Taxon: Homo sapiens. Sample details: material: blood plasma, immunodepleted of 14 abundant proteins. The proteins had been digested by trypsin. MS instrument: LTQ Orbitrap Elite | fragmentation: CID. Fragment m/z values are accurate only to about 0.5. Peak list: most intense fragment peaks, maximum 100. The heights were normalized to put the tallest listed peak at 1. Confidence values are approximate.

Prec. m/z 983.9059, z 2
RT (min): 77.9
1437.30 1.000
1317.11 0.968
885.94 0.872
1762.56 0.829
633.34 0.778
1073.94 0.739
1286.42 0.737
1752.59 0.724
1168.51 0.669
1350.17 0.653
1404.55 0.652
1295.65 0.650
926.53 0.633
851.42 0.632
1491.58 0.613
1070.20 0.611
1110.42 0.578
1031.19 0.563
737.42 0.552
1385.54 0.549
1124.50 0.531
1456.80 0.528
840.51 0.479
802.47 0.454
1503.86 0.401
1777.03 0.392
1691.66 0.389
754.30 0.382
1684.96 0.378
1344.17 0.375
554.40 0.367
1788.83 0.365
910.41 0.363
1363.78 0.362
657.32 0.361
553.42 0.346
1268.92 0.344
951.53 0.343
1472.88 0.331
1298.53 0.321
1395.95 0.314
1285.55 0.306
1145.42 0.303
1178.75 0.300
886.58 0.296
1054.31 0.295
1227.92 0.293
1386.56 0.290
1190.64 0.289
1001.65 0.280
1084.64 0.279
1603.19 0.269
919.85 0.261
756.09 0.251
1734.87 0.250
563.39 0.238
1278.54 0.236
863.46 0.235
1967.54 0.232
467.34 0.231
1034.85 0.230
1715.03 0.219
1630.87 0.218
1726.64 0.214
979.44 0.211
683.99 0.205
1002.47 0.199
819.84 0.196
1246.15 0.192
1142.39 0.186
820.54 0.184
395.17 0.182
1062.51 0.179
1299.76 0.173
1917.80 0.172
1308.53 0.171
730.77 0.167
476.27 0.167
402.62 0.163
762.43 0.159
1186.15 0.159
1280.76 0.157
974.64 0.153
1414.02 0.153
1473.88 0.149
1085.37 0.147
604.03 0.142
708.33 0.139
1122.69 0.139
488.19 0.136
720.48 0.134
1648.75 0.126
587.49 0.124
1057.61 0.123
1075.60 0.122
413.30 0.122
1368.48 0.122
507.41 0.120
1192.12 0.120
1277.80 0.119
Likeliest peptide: SYLSMVGSC[Carbamidomethyl]C[Carbamidomethyl]TSASPTVC[Carbamidomethyl]
Confidence: 90%
Modified residues: carbamidomethylation on C9, carbamidomethylation on C10 and carbamidomethylation on C18 | Theoretical neutral mass: 1965.7941 Da | Cleavages seen: 7 of 17 | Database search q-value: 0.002 | From protein: Vitamin D-binding protein (GC, P02774) | Position in protein: 181-198
Explained peaks: 1286.42 is y(12), 1404.55 is b(13), 1491.58 is b(14), 1385.54 is y(13), 1788.83 is b(17), 1145.42 is b(10), 563.39 is y(5), 1142.39 is y(10), 476.27 is y(4), 720.48 is b(7)-H2O